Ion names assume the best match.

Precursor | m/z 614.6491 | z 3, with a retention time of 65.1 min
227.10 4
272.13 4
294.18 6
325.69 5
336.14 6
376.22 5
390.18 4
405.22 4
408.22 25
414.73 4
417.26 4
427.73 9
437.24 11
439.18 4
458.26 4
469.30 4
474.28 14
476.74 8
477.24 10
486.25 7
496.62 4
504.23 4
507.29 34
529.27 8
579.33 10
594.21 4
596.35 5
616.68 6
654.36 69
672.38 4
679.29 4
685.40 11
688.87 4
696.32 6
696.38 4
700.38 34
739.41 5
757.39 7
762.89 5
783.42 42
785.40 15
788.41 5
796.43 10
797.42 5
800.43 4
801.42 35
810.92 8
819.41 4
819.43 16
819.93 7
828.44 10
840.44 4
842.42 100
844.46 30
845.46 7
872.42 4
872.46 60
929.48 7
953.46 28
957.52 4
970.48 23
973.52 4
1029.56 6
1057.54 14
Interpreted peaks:
- 294.18: y(2)
- 336.14: internal GMF
- 408.22: y(3)
- 417.26: internal FLR
- 427.73: b(8)-H2O²⁺
- 474.28: b(4)
- 507.29: y(4)
- 529.27: b(10)²⁺
- 654.36: y(5)
- 672.38: a(6)
- 700.38: b(6)
- 762.89: y(13)²⁺
- 783.42: b(7)-H2O
- 785.40: y(6)
- 801.42: b(7)
- 810.92: y(14)-NH3²⁺
- 819.43: y(14)²⁺
- 842.42: y(7)
- 844.46: a(8)
- 872.46: b(8)
- 953.46: y(8)-NH3
- 970.48: y(8)
- 1057.54: b(10)
Proposed peptides:
* GFLRPETAQGMFVNFK	99%
PTMs: none; Theoretical neutral mass: 1840.9294 Da; Mass error: -2.1 ppm; Bond coverage: 12 of 15; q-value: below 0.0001; Residues the ladder does not order: G1-F2, P5-E6, F15-K16

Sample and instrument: Biological source: Adineta vaga. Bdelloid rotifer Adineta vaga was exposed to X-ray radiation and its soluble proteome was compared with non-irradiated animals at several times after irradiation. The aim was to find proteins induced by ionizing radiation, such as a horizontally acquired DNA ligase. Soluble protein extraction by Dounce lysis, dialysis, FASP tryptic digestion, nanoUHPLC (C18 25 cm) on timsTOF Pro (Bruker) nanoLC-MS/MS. Recorded for this sample: material: whole animal soluble protein extract. Protein cleavage by trypsin. MS instrument: timsTOF Pro.